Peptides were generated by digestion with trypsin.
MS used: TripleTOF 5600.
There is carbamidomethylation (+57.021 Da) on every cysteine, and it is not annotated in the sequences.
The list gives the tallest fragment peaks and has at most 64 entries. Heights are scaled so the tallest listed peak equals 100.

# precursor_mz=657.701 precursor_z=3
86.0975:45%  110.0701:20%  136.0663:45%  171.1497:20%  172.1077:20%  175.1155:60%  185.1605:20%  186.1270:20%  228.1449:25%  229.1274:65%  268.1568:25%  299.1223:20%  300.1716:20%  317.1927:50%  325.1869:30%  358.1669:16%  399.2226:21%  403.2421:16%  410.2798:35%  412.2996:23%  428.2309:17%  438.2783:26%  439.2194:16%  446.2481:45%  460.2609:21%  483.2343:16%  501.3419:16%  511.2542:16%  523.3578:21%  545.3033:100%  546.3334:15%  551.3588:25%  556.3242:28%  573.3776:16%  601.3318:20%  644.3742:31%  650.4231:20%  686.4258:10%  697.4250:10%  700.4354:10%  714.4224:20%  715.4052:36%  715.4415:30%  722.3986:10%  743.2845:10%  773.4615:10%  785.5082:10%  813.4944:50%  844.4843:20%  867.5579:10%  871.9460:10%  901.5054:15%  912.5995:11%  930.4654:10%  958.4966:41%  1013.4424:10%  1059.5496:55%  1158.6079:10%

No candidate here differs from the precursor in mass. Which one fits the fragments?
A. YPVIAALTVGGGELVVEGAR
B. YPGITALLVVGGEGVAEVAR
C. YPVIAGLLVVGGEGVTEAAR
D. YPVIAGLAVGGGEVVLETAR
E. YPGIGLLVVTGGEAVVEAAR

The answer is E, YPGIGLLVVTGGEAVVEAAR. Matched ions (b and y): 1 for A, 3 for B, 4 for C, 3 for D and 11 for E.

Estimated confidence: almost certain
Interpreted peaks: 545.3033 y5; 229.1274 y2-NH3; 175.1155 y1; 1059.5496 y11; 317.1927 y3; 813.4944 b8; 86.0975 Imm-L/I; 958.4966 y10; 715.4052 y7; 644.3742 y6; 325.1869 int(PGIG); 228.1449 y2-H2O; 399.2226 int(EAVV); 300.1716 y3-NH3; 601.3318 b6; 714.4224 b7; 428.2309 y4-H2O; 686.4258 a7; 1158.6079 y12